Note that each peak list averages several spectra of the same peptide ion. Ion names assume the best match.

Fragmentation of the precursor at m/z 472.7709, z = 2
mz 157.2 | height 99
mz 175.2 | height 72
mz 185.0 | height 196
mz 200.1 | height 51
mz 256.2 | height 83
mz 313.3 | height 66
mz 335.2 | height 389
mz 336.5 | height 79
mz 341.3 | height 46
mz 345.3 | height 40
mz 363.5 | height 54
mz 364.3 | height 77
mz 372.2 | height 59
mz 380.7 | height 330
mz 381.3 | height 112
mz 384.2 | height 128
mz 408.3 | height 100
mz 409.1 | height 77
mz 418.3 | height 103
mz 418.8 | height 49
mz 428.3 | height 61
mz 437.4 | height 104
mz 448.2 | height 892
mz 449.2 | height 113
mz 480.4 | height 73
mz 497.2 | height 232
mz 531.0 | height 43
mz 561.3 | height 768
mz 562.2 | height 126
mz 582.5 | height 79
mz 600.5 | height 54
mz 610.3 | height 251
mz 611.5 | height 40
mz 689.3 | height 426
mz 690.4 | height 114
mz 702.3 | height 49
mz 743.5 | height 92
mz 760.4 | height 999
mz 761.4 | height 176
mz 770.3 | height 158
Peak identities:
- 760.4: y6
- 448.2: y3
- 561.3: y4
- 689.3: y5
- 335.2: y2
- 380.7: y6++
- 610.3: b6
- 497.2: b5
- 185.0: b2
- 761.4: y6 iso1
- 770.3: b7
- 384.2: b4
- 562.2: y4 iso1
- 690.4: y5 iso1
- 449.2: y3 iso1
- 437.4: y7++
- 157.2: a2
- 256.2: b3
- 480.4: b5-NH3
- 175.2: y1
- 345.3: y5++
Best candidate: ALAQLLC[+57.0215]R, probability 0.99
Modifications: carbamidomethylation on C7
Theoretical neutral mass: 943.5273 Da
Matched intensity: 82%

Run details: Source organism: Escherichia coli. These are CID spectra. MS2 resolution: low (0.5 m/z tolerance).